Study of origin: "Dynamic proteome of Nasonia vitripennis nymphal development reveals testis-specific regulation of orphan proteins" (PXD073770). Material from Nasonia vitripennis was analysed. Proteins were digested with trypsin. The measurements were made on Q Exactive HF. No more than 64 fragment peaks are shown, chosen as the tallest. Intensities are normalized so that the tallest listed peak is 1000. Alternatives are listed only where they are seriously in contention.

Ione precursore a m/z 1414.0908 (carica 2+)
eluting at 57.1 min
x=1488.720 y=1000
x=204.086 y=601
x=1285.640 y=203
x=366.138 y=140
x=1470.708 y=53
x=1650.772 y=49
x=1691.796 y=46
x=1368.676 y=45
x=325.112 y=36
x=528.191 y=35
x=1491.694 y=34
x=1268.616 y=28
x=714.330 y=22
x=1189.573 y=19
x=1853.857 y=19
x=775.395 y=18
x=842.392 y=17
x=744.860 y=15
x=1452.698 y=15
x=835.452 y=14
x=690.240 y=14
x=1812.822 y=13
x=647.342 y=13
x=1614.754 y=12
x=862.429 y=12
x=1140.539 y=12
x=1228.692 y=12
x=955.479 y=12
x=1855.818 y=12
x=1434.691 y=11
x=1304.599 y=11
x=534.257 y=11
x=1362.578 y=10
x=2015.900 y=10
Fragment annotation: b5 = 534.257 | b6 +L = 647.342 | b7 +Q = 775.395 | b8 +S = 862.429 | oxonium HexNAc = 204.086 | oxonium HexHexNAc = 366.138 | oxonium Hex2HexNAc = 528.191 | Y1++ = 744.860 | Y0 = 1285.640 | Y1 = 1488.720 | Y2 = 1691.796 | Y3 = 1853.857 | Y4 = 2015.900
Call: ALDSFLQSYN[Glycan:HexNAc2Hex7]K with an M+1 precursor [90%]
Molecular formula: C116H184N16O64; Matched intensity: 82%; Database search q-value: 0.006; From protein: Sodium/potassium-transporting ATPase subunit beta-2 (100120521, A0A7M7G561); Position in protein: 122-132; Species: Nasonia vitripennis; Neutral mass: 2826.167 Da (M+1 peak); Stretches of unproven order: A1-F5, Y9-K11